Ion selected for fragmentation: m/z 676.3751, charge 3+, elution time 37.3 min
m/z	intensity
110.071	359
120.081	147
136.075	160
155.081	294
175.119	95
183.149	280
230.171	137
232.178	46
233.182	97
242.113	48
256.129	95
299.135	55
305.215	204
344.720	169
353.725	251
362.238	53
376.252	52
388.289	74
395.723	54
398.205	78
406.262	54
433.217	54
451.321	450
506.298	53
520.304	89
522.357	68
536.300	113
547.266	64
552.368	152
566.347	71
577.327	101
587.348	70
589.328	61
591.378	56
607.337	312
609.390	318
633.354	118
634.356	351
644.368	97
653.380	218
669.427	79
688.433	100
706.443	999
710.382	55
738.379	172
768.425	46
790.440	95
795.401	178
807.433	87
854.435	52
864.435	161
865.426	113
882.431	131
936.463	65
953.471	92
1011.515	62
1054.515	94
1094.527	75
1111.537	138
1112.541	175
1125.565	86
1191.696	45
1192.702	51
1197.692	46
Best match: [TMTpro]-TNSMGSATGPLPGTK[TMTpro]
Assignment confidence: confident, 99%
Monoisotopic mass: 2026.1014 Da
Mass error: +1.0 ppm
Intensity explained: 53%
Cleavages seen: 13 of 14
From protein: Zinc finger protein 609 (ZNF609, O15014)
Order taken from the database: P10-L11
Fragment assignments:
  451.321 y1
  552.368 y2
  609.390 y3
  706.443 y4
  353.725 y4++
  406.262 b1
  520.304 b2
  607.337 b3
  738.379 b4
  795.401 b5
  882.431 b6
  953.471 b7
  1054.515 b8
  1111.537 b9
  591.378 y3-H2O
  688.433 y4-H2O
  344.720 y4-H2O++
  589.328 b3-H2O
  710.382 a4
  854.435 a6
  155.081 int(GP)
  256.129 int(TGP)
  305.215 intact tag
  1112.541 b9 iso1

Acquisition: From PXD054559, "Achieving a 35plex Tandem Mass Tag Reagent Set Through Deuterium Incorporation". The sample analysed here came from Homo sapiens. Conditions of this sample: material: cells. Digested with trypsin. Fragment ions were generated by HCD.